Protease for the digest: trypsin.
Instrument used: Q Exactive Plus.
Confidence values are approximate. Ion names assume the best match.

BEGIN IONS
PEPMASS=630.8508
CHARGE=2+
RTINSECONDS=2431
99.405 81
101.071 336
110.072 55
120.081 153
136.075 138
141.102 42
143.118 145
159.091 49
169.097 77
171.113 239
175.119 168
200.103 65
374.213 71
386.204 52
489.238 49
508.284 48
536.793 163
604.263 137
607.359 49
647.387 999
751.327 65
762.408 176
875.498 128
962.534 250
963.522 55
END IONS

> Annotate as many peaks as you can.
647.387 is y5 | 101.071 is imm Q | 962.534 is y8 | 171.113 is b2 | 762.408 is y6 | 175.119 is y1 | 536.793 is y9-H2O 2+ | 143.118 is a2 | 136.075 is imm Y | 875.498 is y7 | 200.103 is int. AQ | 386.204 is b4

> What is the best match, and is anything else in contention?
VAQSLDPLYVR - firm

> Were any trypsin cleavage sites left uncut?
None.

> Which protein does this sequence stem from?
Tetratricopeptide repeat protein 37 (ttc37, Q6DFB8), residues 886 to 896; the same sequence is also encoded elsewhere (other genes: 2).